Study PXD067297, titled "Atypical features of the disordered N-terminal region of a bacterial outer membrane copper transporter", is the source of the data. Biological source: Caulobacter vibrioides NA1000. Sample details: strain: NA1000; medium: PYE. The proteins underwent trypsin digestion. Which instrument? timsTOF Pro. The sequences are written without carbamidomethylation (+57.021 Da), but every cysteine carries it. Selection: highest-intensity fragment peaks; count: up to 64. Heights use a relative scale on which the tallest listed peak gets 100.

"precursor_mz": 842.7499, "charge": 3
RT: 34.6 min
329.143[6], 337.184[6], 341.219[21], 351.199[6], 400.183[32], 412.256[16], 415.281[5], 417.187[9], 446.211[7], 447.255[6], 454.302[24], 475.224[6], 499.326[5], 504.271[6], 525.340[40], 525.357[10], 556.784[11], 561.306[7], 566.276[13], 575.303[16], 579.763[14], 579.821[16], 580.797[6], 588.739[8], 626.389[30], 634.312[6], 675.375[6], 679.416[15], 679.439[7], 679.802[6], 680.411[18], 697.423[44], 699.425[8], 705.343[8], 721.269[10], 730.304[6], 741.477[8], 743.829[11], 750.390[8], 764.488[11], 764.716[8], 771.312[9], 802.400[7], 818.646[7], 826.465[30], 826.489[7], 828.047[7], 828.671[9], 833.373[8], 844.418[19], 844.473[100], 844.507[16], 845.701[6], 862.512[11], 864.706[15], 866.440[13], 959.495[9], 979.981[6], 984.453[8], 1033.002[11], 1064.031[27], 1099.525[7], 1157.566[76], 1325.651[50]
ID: DAAAAPAEPAPAPAPAPPSDDSLADLK (confidence 60%)
Peak annotations:
329.143[6] = b(4), 337.184[6] = internal PAPA, 341.219[21] = ?, 351.199[6] = ?, 400.183[32] = b(5), 412.256[16] = ?, 415.281[5] = ?, 417.187[9] = ?, 446.211[7] = ?, 447.255[6] = ?, 454.302[24] = ?, 475.224[6] = ?, 499.326[5] = ?, 504.271[6] = ?, 525.340[40] = ?, 525.357[10] = ?, 556.784[11] = ?, 561.306[7] = ?, 566.276[13] = ?, 575.303[16] = ?, 579.763[14] = ?, 579.821[16] = ?, 580.797[6] = ?, 588.739[8] = ?, 626.389[30] = ?, 634.312[6] = ?, 675.375[6] = ?, 679.416[15] = ?, 679.439[7] = ?, 679.802[6] = ?, 680.411[18] = ?, 697.423[44] = ?, 699.425[8] = ?, 705.343[8] = ?, 721.269[10] = ?, 730.304[6] = ?, 741.477[8] = ?, 743.829[11] = ?, 750.390[8] = ?, 764.488[11] = ?, 764.716[8] = ?, 771.312[9] = ?, 802.400[7] = ?, 818.646[7] = ?, 826.465[30] = ?, 826.489[7] = ?, 828.047[7] = ?, 828.671[9] = ?, 833.373[8] = ?, 844.418[19] = ?, 844.473[100] = ?, 844.507[16] = ?, 845.701[6] = ?, 862.512[11] = ?, 864.706[15] = ?, 866.440[13] = ?, 959.495[9] = ?, 979.981[6] = y(20)++, 984.453[8] = ?, 1033.002[11] = ?, 1064.031[27] = y(22)++, 1099.525[7] = ?, 1157.566[76] = y(11), 1325.651[50] = y(13)